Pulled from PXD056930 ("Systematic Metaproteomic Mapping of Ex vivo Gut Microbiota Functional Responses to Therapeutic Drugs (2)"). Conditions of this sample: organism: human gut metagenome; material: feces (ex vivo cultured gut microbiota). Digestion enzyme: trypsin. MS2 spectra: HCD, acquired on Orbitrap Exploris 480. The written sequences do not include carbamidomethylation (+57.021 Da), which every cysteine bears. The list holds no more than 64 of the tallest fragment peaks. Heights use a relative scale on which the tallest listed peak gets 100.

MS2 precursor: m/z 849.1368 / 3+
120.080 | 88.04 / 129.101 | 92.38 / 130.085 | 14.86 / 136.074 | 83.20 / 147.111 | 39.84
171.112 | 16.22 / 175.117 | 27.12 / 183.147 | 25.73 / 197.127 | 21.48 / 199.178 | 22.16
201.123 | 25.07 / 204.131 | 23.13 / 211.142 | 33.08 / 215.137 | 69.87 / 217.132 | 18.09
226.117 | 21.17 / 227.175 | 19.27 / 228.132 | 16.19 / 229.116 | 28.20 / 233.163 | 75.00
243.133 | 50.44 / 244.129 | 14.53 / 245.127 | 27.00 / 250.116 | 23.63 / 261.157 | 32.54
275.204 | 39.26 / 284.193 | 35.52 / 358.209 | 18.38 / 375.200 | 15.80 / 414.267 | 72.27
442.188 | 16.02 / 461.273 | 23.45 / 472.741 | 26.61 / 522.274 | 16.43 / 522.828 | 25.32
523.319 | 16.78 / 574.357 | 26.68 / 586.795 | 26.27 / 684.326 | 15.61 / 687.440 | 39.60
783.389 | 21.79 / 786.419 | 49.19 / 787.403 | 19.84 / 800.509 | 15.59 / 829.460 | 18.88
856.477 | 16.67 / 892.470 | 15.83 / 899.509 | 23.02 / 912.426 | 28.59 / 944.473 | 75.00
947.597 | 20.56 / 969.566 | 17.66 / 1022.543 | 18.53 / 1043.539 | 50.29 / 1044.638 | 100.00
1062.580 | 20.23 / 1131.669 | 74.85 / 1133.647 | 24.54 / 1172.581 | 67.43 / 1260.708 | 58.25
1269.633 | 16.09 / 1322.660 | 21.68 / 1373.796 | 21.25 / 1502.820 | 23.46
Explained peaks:
- y1 +K, 147.111
- y2 +K, 275.204
- y4 +AD, 461.273
- y5 +L, 574.357
- y6 +L, 687.440
- y7 +I, 800.509
- y8 +F, 947.597
- y9 +P, 1044.638
- y9^2+, 522.828
- y10 +S, 1131.669
- y11 +E, 1260.708
- y12 +L, 1373.796
- y13 +E, 1502.820
- b2 +FI, 261.157
- b3 +N, 375.200
- b9, 944.473
- b9^2+, 472.741
- b10 +V, 1043.539
- b10^2+, 522.274
- b11 +E, 1172.581
- b11^2+, 586.795
- y1-H2O, 129.101
- y1-NH3, 130.085
- y16-H2O^2+, 856.477
- a2, 233.163
- int AV, 171.112
- int IL-CO, 199.178
- int VE-CO, 201.123
- int EL-CO, 215.137
- int PF-CO, 217.132
- int IL, 227.175
- int IN, 228.132
- int VE, 229.116
- int EL, 243.133
- int DK, 244.129
- int PF, 245.127
- int PFI, 358.209
- int PDTGA, 442.188
- Imm-F, 120.080
Hits: {"FINKPDTGAVELESPFILLADKK": "confident"}
Formula: C118H189N27O35 | Precursor mass error: +1.8 ppm | Explained intensity: 68% | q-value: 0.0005 | Observed mass: 2544.389 Da